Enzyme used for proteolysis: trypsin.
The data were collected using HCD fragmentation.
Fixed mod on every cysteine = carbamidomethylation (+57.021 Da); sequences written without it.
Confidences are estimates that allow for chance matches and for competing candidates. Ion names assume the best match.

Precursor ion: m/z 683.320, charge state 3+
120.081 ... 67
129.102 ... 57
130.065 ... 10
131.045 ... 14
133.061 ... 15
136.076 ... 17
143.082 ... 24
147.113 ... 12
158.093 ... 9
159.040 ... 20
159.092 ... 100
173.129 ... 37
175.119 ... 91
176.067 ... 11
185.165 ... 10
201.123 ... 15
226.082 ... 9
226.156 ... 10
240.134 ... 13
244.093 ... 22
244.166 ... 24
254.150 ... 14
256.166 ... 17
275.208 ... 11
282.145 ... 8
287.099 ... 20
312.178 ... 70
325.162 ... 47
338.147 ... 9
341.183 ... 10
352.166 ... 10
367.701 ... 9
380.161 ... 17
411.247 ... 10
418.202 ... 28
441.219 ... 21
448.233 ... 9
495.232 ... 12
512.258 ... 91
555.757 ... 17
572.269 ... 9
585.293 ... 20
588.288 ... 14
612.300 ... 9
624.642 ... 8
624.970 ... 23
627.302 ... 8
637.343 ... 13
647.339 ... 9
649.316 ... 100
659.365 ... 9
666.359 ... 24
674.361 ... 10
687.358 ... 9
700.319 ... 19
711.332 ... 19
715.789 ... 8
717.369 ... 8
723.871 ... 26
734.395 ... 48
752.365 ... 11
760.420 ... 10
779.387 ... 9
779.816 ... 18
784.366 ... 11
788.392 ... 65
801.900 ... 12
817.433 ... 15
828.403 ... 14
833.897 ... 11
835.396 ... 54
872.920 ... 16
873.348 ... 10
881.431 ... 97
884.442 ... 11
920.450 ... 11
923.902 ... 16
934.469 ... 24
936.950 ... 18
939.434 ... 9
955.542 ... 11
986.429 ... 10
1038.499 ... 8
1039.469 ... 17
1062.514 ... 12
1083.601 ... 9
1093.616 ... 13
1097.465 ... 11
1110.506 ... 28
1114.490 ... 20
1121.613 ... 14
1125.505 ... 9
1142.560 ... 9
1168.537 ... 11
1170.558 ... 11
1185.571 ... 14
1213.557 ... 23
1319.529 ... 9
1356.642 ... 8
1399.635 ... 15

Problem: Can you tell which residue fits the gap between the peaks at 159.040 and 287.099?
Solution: The spacing comes out at 128.059. That corresponds to glutamine (Q), residue mass 128.059.

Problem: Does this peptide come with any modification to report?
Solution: Yes: carbamylation on the N-terminus.

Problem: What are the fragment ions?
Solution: 175.119 [y1 +R] | 312.178 [y2 +H] | 441.219 [y3 +E] | 512.258 [y4 +A] | 649.316 [y5 +H] | 325.162 [y5^2] | 835.396 [y6 +W] | 418.202 [y6^2] | 934.469 [y7 +V] | 1062.514 [y8 +Q] | 666.359 [y10^2 +RI] | 723.871 [y11^2 +D] | 788.392 [y12^2 +E] | 881.431 [y13^2 +W] | 159.040 [b1 +(carb)-D] | 287.099 [b2 +Q] | 873.348 [b6] | 986.429 [b7 +I] | 1114.490 [b8 +Q] | 1213.557 [b9 +V] | 1399.635 [b10 +W] | 700.319 [b10^2] | 158.093 [y1-NH3] | 495.232 [y4-NH3] | 779.387 [y12-H2O^2] | 872.920 [y13-NH3^2] | 936.950 [y14-NH3^2] | 1097.465 [b8-NH3] | 131.045 [a1] | 1185.571 [a9] | 338.147 [internal HAE] | 159.092 [imm(W)]

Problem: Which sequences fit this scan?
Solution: (carb)-DQWEDRIQVWHAEHR
How sure: 0.99
Alternatives: none found

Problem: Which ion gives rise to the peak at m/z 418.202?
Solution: m/z: 418.202 | Ion: y6^2 | Description: the last 6 residues (WHAEHR), charge 2+

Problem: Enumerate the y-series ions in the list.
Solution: y1, y2, y3, y4, y5, y6, y7, y8, y10, y11, y12 and y13.

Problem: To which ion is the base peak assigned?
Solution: Peak m/z 649.316 -> y5: the last 5 residues (HAEHR), charge 1+.